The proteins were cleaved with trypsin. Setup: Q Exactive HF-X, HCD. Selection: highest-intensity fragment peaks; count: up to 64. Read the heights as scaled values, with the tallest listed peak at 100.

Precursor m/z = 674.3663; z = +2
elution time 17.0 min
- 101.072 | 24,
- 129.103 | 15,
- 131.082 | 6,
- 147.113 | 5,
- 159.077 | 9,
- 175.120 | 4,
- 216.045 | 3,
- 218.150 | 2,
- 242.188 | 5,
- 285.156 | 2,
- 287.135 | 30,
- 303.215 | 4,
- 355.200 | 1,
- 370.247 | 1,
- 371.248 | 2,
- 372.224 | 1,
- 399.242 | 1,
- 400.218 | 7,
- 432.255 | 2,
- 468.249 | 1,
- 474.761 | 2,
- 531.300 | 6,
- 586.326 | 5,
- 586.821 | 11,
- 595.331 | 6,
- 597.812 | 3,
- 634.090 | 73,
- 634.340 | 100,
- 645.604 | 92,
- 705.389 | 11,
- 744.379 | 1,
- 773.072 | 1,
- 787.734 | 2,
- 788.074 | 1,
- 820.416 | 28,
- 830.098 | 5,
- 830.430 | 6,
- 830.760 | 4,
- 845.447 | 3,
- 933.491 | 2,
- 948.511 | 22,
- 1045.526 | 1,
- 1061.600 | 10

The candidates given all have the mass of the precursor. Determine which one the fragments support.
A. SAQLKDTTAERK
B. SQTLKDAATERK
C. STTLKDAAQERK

A: SAQLKDTTAERK. b and y ions with a match: 16 for A, 5 for B and 4 for C.

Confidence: 0.99
Identified fragments:
* 147.113 = y(1)
* 303.215 = y(2)
* 432.255 = y(3)
* 705.389 = y(6)
* 820.416 = y(7)
* 948.511 = y(8)
* 474.761 = y(8)++
* 1061.600 = y(9)
* 531.300 = y(9)++
* 595.331 = y(10)++
* 159.077 = b(2)
* 287.135 = b(3)
* 400.218 = b(4)
* 744.379 = b(7)
* 845.447 = b(8)
* 1045.526 = b(10)
* 129.103 = y(1)-H2O
* 586.326 = y(5)-H2O
* 586.821 = y(10)-NH3++
* 131.082 = a(2)
* 372.224 = a(4)
* 370.247 = int. QLK
* 101.072 = imm. Q